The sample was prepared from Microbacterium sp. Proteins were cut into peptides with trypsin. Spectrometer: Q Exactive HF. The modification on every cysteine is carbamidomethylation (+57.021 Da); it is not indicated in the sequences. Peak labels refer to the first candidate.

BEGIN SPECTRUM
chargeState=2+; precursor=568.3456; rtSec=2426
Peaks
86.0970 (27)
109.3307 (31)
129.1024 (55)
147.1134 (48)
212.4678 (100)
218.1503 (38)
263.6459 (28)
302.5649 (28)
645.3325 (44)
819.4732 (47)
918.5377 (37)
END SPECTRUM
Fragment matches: y1 = 147.11, y2 = 218.15, b7 = 819.47, b8 = 918.54, y1-H2O = 129.10, imm(L/I) = 86.10
Proposed sequence: LRVYVTSVAK
How sure: 90%
Elemental formula: C52H90N14O14
Monoisotopic mass: 1134.6761 Da
Explained intensity: 52%
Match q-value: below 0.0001
Neutral mass: 1134.677 Da
Order not fixed by the main ion series: L1-S7